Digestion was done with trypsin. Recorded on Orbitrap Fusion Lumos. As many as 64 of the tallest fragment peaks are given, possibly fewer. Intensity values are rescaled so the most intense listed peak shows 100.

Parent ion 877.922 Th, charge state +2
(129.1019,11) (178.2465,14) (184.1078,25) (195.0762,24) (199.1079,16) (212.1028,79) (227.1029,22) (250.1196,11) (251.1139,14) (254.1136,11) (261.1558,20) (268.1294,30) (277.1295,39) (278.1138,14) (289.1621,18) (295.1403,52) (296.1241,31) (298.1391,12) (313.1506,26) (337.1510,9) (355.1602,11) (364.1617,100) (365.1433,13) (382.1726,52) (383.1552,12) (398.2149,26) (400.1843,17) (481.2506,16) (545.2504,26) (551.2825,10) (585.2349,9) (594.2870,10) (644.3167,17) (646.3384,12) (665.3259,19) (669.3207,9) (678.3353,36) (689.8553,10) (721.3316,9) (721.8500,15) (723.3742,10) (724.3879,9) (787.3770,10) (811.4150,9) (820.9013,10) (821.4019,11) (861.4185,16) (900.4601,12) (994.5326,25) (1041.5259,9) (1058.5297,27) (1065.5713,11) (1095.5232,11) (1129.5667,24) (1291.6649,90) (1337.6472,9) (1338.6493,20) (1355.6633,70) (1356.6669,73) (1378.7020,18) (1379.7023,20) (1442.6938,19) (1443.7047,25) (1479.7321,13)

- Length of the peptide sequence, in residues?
  16 residues long.

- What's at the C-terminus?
  Lysine (K).

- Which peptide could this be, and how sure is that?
  * NPTSPEAGTLE(+14.02)VM(+15.99)HNK [90%]

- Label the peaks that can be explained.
  y1-H2O+ at 129.1019; a2+ at 184.1078; b2-NH3+ at 195.0762; internal PT at 199.1079; b2+ at 212.1028; internal PE at 227.1029; y2+ at 261.1558; b3-H2O+ at 295.1403; b3-NH3+ at 296.1241; internal PEA at 298.1391; b3+ at 313.1506; internal PEAG at 355.1602; b4-H2O+ at 382.1726; b4-NH3+ at 383.1552; y3+ at 398.2149; b4+ at 400.1843; y4-CH4SO+ at 481.2506; y4+ at 545.2504; y5+ at 644.3167; y12-CH4SO++ at 646.3384; y12++ at 678.3353; y13-CH4SO++ at 689.8553; y13++ at 721.8500; y6-CH4SO+ at 723.3742; y6+ at 787.3770; y15++ at 820.9013; y15++ 13C at 821.4019; y7+ at 900.4601; y9-CH4SO+ at 994.5326; y9+ at 1058.5297; y10-CH4SO+ at 1065.5713; y10+ at 1129.5667; y12-CH4SO+ at 1291.6649; y12-H2O+ at 1337.6472; y12+ at 1355.6633; y12+ 13C at 1356.6669; y13-CH4SO+ at 1378.7020; y13-CH4SO+ 13C at 1379.7023; y13+ at 1442.6938; y13+ 13C at 1443.7047